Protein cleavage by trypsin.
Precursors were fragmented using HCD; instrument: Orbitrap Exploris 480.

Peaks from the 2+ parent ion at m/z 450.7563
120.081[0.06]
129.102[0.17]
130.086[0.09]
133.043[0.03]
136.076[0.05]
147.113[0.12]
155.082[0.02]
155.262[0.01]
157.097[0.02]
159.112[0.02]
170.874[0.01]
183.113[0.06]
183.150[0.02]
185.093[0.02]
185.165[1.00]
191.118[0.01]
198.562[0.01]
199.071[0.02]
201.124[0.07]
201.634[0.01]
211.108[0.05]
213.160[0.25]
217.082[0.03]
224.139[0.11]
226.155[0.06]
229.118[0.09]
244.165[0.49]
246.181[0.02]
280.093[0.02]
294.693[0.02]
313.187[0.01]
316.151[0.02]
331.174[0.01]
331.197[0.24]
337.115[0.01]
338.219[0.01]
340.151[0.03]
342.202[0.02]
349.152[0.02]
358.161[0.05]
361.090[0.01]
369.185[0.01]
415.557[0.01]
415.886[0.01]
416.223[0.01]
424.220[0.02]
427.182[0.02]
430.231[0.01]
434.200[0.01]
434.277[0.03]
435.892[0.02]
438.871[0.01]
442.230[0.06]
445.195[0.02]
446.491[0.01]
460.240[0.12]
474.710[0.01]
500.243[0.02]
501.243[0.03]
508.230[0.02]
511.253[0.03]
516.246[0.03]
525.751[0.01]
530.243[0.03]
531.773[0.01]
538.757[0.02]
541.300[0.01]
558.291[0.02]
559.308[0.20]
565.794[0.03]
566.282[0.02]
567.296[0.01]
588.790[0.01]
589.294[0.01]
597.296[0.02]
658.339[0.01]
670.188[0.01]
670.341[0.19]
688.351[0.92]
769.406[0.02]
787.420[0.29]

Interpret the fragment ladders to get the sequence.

The precursor sits at m/z 450.7563 with charge 2+, so the neutral mass is 899.498 Da.

From the C-terminus, the y series, with water plus one proton (19.018) as its origin:
y1 147.113: +128.095 = K
y2 244.165: +97.052 = P
y3 331.197: +87.032 = S
y4 460.240: +129.043 = E
y5 559.308: +99.068 = V
y6 688.351: +129.043 = E
y7 787.420: +99.069 = V
From the last y ion to the whole peptide (MH+): 113.09 = L/I

b ions in order from the N-terminus, measured from a proton (1.007):
b2 213.160: +212.153 = tentatively L/I + V, order unknown
b3 342.202: +129.042 = E

LVEVESPK, calculated mass 899.496 Da, is the peptide that was matched. The mass differences alone cannot distinguish L from I.

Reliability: 0.99
Identified fragments: 129.10 -> y1-H2O | 130.09 -> y1-NH3 | 147.11 -> y1 | 157.10 -> int. SP-CO | 185.09 -> int. SP | 185.17 -> a2 | 199.07 -> int. ES-H2O | 201.12 -> int. VE-CO | 211.11 -> int. VE-H2O | 213.16 -> b2 | 217.08 -> int. ES | 226.16 -> y2-H2O | 229.12 -> int. VE | 244.17 -> y2 | 313.19 -> y3-H2O | 316.15 -> int. VES | 331.20 -> y3 | 340.15 -> int. EVE-H2O | 342.20 -> b3 | 358.16 -> int. EVE | 442.23 -> y4-H2O | 445.20 -> int. EVES | 460.24 -> y4 | 541.30 -> y5-H2O | 559.31 -> y5 | 670.34 -> y6-H2O | 688.35 -> y6 | 769.41 -> y7-H2O | 787.42 -> y7